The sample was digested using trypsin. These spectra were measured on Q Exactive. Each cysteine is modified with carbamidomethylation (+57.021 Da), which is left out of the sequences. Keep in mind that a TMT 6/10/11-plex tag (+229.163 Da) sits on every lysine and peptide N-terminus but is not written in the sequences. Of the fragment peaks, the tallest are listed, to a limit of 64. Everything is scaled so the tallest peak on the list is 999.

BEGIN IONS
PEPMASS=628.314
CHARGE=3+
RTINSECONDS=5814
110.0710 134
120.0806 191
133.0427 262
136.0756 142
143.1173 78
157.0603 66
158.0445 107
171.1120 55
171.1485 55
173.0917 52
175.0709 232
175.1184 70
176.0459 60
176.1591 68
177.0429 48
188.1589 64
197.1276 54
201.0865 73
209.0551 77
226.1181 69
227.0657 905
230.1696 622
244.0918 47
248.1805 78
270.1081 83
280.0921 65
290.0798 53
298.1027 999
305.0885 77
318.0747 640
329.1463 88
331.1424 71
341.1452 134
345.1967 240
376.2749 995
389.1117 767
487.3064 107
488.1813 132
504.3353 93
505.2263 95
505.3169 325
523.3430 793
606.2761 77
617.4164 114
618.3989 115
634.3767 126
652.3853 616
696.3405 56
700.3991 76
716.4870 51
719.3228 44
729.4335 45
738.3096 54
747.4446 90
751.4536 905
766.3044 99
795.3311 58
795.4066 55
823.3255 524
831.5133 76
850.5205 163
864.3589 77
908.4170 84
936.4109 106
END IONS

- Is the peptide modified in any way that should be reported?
  Affirmative: deamidation on N1.

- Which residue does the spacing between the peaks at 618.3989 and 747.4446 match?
  The two peaks differ by 129.0457; this matches glutamate (E), residue mass 129.0426.

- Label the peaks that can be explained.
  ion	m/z
y1+ +K	376.2749
y2+ +E	505.3169
y3+ +L	618.3989
y4+ +E	747.4446
b1+ +N(+0.98)	345.1967
b2+ +C	505.2263
b3+ +T	606.2761
b4+ +C	766.3044
b5+ +G	823.3255
b6+ +L	936.4109
y2-H2O+	487.3064
y4-H2O+	729.4335
a4+	738.3096
a5+	795.3311
a6+	908.4170
CGL internal	331.1424
Imm-C(cam)	133.0427
cleaved tag	230.1696

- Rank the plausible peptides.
  1) N(+0.98)CTCGLAEELEK - 99%

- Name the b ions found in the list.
  b1, b2, b3, b4, b5 and b6.

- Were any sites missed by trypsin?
  There are none.

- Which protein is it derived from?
  Anamorsin (CIAPIN1, Q6FI81), residues 248 to 259.